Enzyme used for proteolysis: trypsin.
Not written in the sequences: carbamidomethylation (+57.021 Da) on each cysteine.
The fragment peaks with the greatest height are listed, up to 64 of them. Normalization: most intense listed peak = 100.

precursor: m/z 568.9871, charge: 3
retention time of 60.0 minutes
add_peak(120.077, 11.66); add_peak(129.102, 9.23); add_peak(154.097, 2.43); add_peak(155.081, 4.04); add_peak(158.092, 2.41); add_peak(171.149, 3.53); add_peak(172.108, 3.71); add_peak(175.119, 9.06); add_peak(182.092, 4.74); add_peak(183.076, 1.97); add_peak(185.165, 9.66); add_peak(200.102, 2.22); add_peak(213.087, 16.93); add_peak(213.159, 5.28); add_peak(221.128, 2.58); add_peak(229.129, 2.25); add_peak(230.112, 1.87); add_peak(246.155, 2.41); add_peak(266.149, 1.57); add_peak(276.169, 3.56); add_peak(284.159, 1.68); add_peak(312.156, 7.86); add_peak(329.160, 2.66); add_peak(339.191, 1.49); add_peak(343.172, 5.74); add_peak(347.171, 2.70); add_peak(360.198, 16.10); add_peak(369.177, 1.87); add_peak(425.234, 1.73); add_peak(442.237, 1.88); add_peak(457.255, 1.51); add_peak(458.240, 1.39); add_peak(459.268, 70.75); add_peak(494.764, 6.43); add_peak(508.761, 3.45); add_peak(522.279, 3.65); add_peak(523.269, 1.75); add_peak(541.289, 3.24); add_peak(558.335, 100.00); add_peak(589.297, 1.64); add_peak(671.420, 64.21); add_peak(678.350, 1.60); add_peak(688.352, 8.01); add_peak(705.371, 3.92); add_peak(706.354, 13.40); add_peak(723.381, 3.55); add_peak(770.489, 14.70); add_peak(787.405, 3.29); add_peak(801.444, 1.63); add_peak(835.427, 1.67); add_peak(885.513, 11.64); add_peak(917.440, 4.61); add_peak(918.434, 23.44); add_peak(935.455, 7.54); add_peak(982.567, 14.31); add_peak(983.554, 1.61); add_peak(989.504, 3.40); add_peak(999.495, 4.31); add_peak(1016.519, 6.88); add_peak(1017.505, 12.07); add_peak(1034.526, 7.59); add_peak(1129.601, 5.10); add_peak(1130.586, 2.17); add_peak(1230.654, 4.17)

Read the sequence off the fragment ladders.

The precursor m/z of 568.9871 at charge 3+ translates to a neutral mass of 1703.939 Da.

Take water plus a proton (19.018) as the start and read the y series from the C-terminus:
y1 175.119: +156.101 = R
y2 246.155: +71.036 = A
y3 360.198: +114.043 = N
y4 459.268: +99.070 = V
y5 558.335: +99.067 = V
y6 671.420: +113.085 = L/I
y7 770.489: +99.069 = V
y8 885.513: +115.024 = D
y9 982.567: +97.054 = P
The gap from the last y ion to the whole peptide (MH+) is 722.38, which corresponds to residues left unassigned

b series read N-terminus first; origin at a proton (1.007):
b2 200.102: +199.095 = a gap that could be A + Q
b3 347.171: +147.069 = F
b 723.381: +376.210 = residues left unassigned
b 935.455: +212.074 = a gap that could be D + P
b 1034.526: +99.071 = V

Result: [199.095 Da]F[376.210 Da]PDVLVVNAR, incomplete where a mass is shown. Any L could be I.

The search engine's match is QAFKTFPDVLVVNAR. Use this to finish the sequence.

- QA: calculated 199.096, observed 199.095
- KTF: calculated 376.211, observed 376.210
The peptide's calculated mass is 1703.936 Da.

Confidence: almost certain, 99%
Assigned peaks:
  175.119 y1 +R
  246.155 y2 +A
  360.198 y3 +N
  459.268 y4 +V
  558.335 y5 +V
  671.420 y6 +L
  770.489 y7 +V
  885.513 y8 +D
  982.567 y9 +P
  200.102 b2 +QA
  347.171 b3 +F
  723.381 b6 +KTF
  935.455 b8 +PD
  1034.526 b9 +V
  158.092 y1-NH3
  229.129 y2-NH3
  343.172 y3-NH3
  442.237 y4-NH3
  182.092 b2-H2O
  183.076 b2-NH3
  329.160 b3-H2O
  457.255 b4-H2O
  458.240 b4-NH3
  705.371 b6-H2O
  706.354 b6-NH3
  917.440 b8-H2O
  918.434 b8-NH3
  1016.519 b9-H2O
  1017.505 b9-NH3
  508.761 b9-H2O²⁺
  1129.601 b10-H2O
  1130.586 b10-NH3
  172.108 a2
  185.165 int. VL-CO
  213.087 int. PD
  213.159 int. VL
  276.169 int. FK
  312.156 int. PDV